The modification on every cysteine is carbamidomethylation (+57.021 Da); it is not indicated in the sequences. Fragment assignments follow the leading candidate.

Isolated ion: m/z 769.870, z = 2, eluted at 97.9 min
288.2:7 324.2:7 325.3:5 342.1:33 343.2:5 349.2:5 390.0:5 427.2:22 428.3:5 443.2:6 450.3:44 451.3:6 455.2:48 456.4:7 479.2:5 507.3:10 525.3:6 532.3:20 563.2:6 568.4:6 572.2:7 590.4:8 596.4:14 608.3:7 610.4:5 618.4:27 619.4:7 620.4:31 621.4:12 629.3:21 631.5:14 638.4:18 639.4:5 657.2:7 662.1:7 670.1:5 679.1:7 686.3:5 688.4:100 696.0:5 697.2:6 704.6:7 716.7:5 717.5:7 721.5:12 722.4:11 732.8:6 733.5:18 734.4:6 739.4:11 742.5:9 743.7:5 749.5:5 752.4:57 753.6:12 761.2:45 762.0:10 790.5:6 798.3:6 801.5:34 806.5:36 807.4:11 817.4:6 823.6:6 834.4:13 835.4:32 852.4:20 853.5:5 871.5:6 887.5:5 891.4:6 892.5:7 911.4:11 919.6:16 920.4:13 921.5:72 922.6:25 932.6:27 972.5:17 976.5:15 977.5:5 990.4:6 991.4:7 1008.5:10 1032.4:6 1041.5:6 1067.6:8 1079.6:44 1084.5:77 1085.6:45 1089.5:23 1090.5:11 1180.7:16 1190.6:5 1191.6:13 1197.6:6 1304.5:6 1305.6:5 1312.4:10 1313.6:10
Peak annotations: 324.2 -> b3-H2O; 342.1 -> b3; 349.2 -> y3; 427.2 -> a4; 450.3 -> y4; 451.3 -> y4 iso1; 455.2 -> b4; 456.4 -> b4 iso1; 563.2 -> y5; 618.4 -> b5; 619.4 -> b5 iso1; 620.4 -> y6; 621.4 -> y6 iso1; 733.5 -> b6; 734.4 -> b6 iso1; 749.5 -> y7; 761.2 -> parent-H2O 2+; 790.5 -> b7; 806.5 -> y8; 807.4 -> y8 iso1; 919.6 -> b8; 921.5 -> y9; 922.6 -> y9 iso1; 976.5 -> b9; 977.5 -> b9 iso1; 1067.6 -> y10-NH3; 1084.5 -> y10; 1085.6 -> y10 iso1; 1089.5 -> b10; 1090.5 -> b10 iso1; 1190.6 -> b11; 1197.6 -> y11; 1312.4 -> y12; 1313.6 -> y12 iso1
Best match: [+26.0157]-ISDIYDGEGITSSR
P(correct): 0.90
Mods: an acetaldehyde adduct on the N-terminus
Calculated monoisotopic mass: 1537.7260 Da
Explained intensity: 47%
From protein: Phosphopentomutase (drm, P46353)
Protein positions: 243-256
Neutral mass: 1537.725 Da

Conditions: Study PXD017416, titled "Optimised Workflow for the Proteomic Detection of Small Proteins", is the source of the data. The sample is from Bacillus subtilis subsp. subtilis str. 168. Sample details: strain: 168 trp+; material: cells; extract: trypsin digest; method: LTQ Orbitrap Elite, CID. The enzyme used for digestion was trypsin. Ions fragmented via CID. Fragment tolerance: 0.5 m/z.